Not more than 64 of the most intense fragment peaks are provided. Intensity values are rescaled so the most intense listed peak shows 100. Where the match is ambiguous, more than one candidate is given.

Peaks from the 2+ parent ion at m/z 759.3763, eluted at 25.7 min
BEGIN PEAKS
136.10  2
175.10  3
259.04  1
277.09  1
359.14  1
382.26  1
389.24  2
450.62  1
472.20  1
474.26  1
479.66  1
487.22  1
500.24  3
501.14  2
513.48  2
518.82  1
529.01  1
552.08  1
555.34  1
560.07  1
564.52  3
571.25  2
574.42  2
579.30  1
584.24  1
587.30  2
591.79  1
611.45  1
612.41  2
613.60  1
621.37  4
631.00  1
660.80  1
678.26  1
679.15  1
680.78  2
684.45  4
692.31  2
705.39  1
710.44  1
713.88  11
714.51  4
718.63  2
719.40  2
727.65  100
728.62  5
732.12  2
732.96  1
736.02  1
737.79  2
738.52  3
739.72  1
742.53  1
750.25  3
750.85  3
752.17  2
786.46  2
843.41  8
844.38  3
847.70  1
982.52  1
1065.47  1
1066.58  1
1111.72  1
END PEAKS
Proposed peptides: {"M(ox)ELERPGGNEITR": 0.90, "EELIQNMDRVDR": 0.05}
Different peptides fit this precursor.
Elemental formula: C61H104N20O23S
Calculated mass: 1516.7304 Da
Precursor error: +5.0 ppm
Backbone bonds with an ion: 3 of 12
Neutral mass: 1516.738 Da
Peaks accounted for for the first candidate: 843.41 = y8; 621.37 = y11^2; 750.25 = prec-H2O^2; 175.10 = y1; 844.38 = y8+i

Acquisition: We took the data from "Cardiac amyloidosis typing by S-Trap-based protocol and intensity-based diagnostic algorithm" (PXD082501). Sample organism: Homo sapiens. The digest was prepared with trypsin. Precursors were fragmented using HCD; instrument: Orbitrap Fusion. Expect fragment mass errors of up to 0.5 m/z.